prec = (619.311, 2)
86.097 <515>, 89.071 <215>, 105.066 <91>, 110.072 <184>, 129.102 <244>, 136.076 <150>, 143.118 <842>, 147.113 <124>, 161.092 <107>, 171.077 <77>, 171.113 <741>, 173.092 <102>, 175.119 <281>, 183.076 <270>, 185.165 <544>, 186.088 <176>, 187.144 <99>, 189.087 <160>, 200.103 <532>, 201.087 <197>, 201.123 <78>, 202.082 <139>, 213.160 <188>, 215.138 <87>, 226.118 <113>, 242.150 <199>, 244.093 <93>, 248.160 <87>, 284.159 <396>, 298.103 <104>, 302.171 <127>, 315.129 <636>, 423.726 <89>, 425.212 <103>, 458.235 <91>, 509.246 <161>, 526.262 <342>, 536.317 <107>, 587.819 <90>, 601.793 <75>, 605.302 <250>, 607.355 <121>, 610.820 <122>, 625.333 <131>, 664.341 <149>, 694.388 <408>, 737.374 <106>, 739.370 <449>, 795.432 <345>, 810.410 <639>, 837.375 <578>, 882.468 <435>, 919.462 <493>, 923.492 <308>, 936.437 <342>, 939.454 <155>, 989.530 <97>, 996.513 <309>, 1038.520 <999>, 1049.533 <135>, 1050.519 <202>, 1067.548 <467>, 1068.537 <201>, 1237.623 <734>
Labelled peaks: 175.12 (y1), 425.21 (y3), 526.26 (y4), 625.33 (y5), 739.37 (y6), 810.41 (y7), 923.49 (y8), 1038.52 (y9), 200.10 (b2), 315.13 (b3), 183.08 (b2-17), 298.10 (b3-17), 1237.62 (prec), 86.10 (immonium L/I), 136.08 (immonium Y)
Call: AQDLANVTSYR (prob. 0.99)
Mods: none | Monoisotopic mass: 1236.6099 Da | Explained intensity: 36% | Bond coverage: 8 of 10 | Residues the ladder does not order: A1-Q2, S9-Y10

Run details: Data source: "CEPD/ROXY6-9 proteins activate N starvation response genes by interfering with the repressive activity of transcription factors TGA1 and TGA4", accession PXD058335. The biological source of the sample is Arabidopsis thaliana. Experimental condition: strain: Col-0; material: root; treatment: biotin 150 µM, 1 h; extract: streptavidin pull-down of biotinylated proteins. The protease used was trypsin. Measured on Q Exactive HF. Peaks come from MaxQuant's processed lists, in which most multiply charged fragments are given as 1+.